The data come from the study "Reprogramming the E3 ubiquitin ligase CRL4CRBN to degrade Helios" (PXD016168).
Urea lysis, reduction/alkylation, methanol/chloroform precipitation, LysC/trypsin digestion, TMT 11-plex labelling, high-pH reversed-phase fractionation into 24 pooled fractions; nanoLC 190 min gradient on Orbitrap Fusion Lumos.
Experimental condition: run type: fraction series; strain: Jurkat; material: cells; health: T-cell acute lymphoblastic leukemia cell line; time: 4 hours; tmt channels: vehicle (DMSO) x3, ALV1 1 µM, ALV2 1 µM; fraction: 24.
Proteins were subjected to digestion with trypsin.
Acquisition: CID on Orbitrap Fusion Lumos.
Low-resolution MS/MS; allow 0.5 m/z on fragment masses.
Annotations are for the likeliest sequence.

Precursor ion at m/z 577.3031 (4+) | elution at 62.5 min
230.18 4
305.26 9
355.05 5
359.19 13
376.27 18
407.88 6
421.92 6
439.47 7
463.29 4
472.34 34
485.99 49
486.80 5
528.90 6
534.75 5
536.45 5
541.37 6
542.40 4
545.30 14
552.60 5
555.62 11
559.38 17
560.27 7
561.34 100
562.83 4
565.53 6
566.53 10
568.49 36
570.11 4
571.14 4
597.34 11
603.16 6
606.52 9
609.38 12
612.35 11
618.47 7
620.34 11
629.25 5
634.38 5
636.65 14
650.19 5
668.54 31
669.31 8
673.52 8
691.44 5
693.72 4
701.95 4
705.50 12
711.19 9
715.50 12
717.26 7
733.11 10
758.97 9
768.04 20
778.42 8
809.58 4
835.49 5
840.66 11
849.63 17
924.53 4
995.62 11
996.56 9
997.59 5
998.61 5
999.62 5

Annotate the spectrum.
305.26 is y5 2+, 359.19 is y3, 472.34 is y4, 606.52 is a3 or b13-H2O 3+, 609.38 is y5, 618.47 is y10 2+, 620.34 is b9-H2O 2+, 634.38 is b3, 705.50 is b4, 711.19 is b10 2+, 733.11 is y12 2+, 758.97 is b11-H2O 2+, 768.04 is b11 2+, 840.66 is b12-H2O 2+, 849.63 is b12 2+

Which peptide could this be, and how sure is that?
[+229.1629]-YLQAHTQSVYNYHLSPR, probability 0.98

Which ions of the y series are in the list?
y3, y4, y5, y10 and y12.

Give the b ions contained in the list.
b3, b4, b10, b11 and b12.